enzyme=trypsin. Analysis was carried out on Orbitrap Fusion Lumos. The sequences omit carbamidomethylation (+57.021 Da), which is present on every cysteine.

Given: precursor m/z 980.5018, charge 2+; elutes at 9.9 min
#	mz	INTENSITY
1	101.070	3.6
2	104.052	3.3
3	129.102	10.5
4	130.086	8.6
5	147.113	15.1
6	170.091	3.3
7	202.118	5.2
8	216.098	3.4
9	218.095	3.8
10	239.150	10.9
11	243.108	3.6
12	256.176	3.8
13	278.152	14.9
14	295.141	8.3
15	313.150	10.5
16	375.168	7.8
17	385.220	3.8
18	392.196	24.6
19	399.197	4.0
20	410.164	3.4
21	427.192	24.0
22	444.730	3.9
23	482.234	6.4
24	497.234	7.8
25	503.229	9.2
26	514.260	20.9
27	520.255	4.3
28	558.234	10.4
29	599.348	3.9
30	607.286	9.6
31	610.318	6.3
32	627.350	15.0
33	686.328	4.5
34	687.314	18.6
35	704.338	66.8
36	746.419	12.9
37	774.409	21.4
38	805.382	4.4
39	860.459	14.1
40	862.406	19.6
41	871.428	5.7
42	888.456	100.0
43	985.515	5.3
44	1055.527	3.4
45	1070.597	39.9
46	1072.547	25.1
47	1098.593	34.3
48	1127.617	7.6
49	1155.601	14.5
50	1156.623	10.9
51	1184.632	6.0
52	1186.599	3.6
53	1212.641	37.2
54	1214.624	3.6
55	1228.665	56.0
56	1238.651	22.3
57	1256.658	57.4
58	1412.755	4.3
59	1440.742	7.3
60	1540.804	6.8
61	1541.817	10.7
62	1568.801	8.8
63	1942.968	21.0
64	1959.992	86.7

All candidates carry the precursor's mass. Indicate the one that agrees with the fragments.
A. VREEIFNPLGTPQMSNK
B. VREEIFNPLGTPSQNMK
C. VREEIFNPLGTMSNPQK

It is B, VREEIFNPLGTPSQNMK.

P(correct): 99%
Assigned peaks:
101.070 → immonium Q
104.052 → immonium M
129.102 → y1-18
130.086 → y1-17
147.113 → y1
216.098 → internal SQ
239.150 → b2-17
243.108 → internal QN
256.176 → b2
278.152 → y2
295.141 → internal PSQ-18
313.150 → internal PSQ
375.168 → y3-17
385.220 → b3
392.196 → y3
427.192 → internal PSQN
497.234 → b4-17
503.229 → y4-17
514.260 → b4
520.255 → y4
558.234 → internal PSQNM
599.348 → a5
607.286 → y5
610.318 → b5-17
627.350 → b5
686.328 → y6-18
687.314 → y6-17
704.338 → y6
746.419 → a6
774.409 → b6
805.382 → y7
860.459 → a7
862.406 → y8
871.428 → b7-17
888.456 → b7
985.515 → b8
1055.527 → y10-17
1070.597 → a9
1072.547 → y10
1098.593 → b9
1127.617 → a10
1155.601 → b10
1186.599 → y11
1228.665 → a11
1238.651 → b11-18
1256.658 → b11
1412.755 → a13
1440.742 → b13
1540.804 → a14
1541.817 → a14 13C
1568.801 → b14
1959.992 → prec